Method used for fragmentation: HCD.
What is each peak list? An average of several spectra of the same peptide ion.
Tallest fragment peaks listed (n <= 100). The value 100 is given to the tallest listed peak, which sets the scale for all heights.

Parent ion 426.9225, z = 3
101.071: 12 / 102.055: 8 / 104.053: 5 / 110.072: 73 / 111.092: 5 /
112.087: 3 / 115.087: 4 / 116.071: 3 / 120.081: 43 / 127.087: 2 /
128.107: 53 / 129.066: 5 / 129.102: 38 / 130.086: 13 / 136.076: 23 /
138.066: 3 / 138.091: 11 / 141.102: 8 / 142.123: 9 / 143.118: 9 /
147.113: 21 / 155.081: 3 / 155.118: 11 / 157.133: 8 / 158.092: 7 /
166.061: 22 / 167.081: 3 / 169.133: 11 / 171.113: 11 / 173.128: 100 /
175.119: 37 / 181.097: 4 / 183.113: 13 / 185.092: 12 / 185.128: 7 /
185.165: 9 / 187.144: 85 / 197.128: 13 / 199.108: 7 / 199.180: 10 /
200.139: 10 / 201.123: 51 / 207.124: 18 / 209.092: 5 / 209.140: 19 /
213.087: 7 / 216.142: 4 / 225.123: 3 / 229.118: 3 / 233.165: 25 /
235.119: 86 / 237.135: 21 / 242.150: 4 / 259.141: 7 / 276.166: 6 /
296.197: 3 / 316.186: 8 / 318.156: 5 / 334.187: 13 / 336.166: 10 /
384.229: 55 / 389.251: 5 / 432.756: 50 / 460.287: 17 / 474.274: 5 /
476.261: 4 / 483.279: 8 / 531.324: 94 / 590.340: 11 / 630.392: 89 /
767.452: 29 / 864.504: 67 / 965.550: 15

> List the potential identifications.
VTITPHVAAITR (secure, 99%)

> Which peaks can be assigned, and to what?
imm. H 110.072, imm. R-NH3 112.087, int. VA-CO 143.118, int. AI-CO 157.133, y1-NH3 158.092, int. VA 171.113, a2 173.128, y1 175.119, int. TP-H2O 181.097, b2-H2O 183.113, int. AI 185.128, int. TP 199.108, b2 201.123, int. PH-CO 207.124, int. HV-CO 209.140, int. PH 235.119, int. HV 237.135, int. VAA 242.150, y2-NH3 259.141, y2 276.166, b3-H2O 296.197, int. TIT 316.186, int. TPH-H2O 318.156, int. PHV 334.187, int. TPH 336.166, y7²⁺ 384.229, y3 389.251, y8²⁺ 432.756, y4 460.287, y9-H2O²⁺ 474.274, int. PHVAA 476.261, y9²⁺ 483.279, y5 531.324, y11²⁺ 590.340, y6 630.392, y7 767.452, y8 864.504, y9 965.550

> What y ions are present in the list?
y1, y2, y3, y4, y5, y6, y7, y8, y9 and y11.

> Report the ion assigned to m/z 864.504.
That's y8 at m/z 864.504, in other words the last 8 residues (PHVAAITR), charge 1+.

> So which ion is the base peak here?
m/z 173.128 is due to a2, that is, the first 2 residues (VT), charge 1+, minus CO.

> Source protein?
Glyoxylate/hydroxypyruvate reductase A (ghrA, P75913), residues 270 to 281.